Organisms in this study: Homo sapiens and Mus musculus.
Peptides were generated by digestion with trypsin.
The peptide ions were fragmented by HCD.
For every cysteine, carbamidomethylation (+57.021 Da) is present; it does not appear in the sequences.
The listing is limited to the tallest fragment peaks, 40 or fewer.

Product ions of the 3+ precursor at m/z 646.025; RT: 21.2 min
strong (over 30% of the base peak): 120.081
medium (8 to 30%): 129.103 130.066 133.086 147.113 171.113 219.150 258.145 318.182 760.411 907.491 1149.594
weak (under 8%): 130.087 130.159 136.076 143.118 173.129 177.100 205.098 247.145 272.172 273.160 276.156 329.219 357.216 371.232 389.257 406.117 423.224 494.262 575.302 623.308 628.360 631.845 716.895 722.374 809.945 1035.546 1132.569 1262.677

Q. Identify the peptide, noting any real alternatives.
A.
1. LGFVSGLINQGKVEAFEK, probability 99%

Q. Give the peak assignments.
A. 147.11 is y1 +K; 276.16 is y2 +E; 423.22 is y3 +F; 494.26 is y4 +A; 623.31 is y5 +E; 722.37 is y6 +V; 907.49 is y8 +GK; 1035.55 is y9 +Q; 1149.59 is y10 +N; 575.30 is y10²⁺; 1262.68 is y11 +I; 631.85 is y11²⁺; 716.90 is y13²⁺ +GL; 760.41 is y14²⁺ +S; 809.95 is y15²⁺ +V; 171.11 is b2 +LG; 318.18 is b3 +F; 129.10 is y1-H2O; 130.09 is y1-NH3; 258.15 is y2-H2O; 1132.57 is y10-NH3; 143.12 is a2; 205.10 is int(GF); 219.15 is int(FV-CO); 247.15 is int(FV); 357.22 is int(KVE); 371.23 is int(SGLI); 120.08 is immonium F

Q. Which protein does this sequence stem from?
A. V-type proton ATPase 116 kDa subunit a 2 (ATP6V0A2, Q9Y487, Homo sapiens), residues 173 to 190.

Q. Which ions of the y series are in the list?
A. y1, y2, y3, y4, y5, y6, y8, y9, y10, y11, y13, y14 and y15.

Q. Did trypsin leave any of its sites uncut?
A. 1 altogether: after K12.